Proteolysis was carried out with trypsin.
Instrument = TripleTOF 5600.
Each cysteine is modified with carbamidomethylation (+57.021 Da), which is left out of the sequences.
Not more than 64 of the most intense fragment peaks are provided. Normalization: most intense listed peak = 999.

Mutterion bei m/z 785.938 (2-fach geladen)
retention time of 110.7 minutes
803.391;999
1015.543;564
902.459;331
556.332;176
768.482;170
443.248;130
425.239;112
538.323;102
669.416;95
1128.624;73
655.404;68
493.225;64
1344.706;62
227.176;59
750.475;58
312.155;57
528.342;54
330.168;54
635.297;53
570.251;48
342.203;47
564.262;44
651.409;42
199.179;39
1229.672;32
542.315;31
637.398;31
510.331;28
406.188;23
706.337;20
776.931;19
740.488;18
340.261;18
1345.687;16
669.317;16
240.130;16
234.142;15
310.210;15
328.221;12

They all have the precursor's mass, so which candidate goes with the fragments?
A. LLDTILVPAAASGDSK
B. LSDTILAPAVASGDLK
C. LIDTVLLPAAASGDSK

Choose A, LLDTILVPAAASGDSK.

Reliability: confident
Labelled peaks: 234.142 [y2] | 406.188 [y4] | 493.225 [y5] | 564.262 [y6] | 635.297 [y7] | 706.337 [y8] | 803.391 [y9] | 902.459 [y10] | 1015.543 [y11] | 1128.624 [y12] | 1229.672 [y13] | 1344.706 [y14] | 227.176 [b2] | 342.203 [b3] | 443.248 [b4] | 556.332 [b5] | 669.416 [b6] | 768.482 [b7] | 425.239 [b4-H2O] | 538.323 [b5-H2O] | 651.409 [b6-H2O] | 750.475 [b7-H2O] | 199.179 [a2] | 528.342 [a5] | 740.488 [a7] | 776.931 [prec-H2O^2+] | 310.210 [int. LVP] | 312.155 [int. LDT-H2O] | 328.221 [int. TIL] | 330.168 [int. LDT]